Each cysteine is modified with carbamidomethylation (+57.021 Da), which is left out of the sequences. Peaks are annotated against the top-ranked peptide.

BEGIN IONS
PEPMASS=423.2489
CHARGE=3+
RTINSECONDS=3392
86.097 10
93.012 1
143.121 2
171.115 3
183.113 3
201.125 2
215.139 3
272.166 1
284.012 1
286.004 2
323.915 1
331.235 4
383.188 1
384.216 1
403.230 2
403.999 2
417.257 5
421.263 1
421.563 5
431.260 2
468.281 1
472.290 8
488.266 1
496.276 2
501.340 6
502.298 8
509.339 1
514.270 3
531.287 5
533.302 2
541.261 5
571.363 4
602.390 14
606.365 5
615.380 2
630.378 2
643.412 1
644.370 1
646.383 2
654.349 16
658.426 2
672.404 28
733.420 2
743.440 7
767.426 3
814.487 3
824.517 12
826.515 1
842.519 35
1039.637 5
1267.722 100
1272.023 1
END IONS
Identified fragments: 86.097 is immonium L/I | 201.125 is a2 | 403.230 is y3 | 514.270 is y4-NH3 | 531.287 is y4 | 606.365 is b6-H2O | 644.370 is y5 | 814.487 is y7 | 1039.637 is y9
Peptide matches: {"EVPKGLIQEVR": "fairly high, 90%"}
Precursor error: -3.7 ppm
Bond coverage: 5 of 10
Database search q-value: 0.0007
Residues the ladder does not order: E1-V2, P3-K4, G5-L6, E9-R11

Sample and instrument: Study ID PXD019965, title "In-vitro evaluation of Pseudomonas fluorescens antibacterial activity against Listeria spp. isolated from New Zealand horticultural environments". The sample was prepared from Pseudomonas fluorescens. Sample details: material: cells; medium: BHI broth; time: 24 h growth; extract: whole-cell lysate, tryptic digest. Enzyme used for proteolysis: trypsin. The data come from TripleTOF 6600.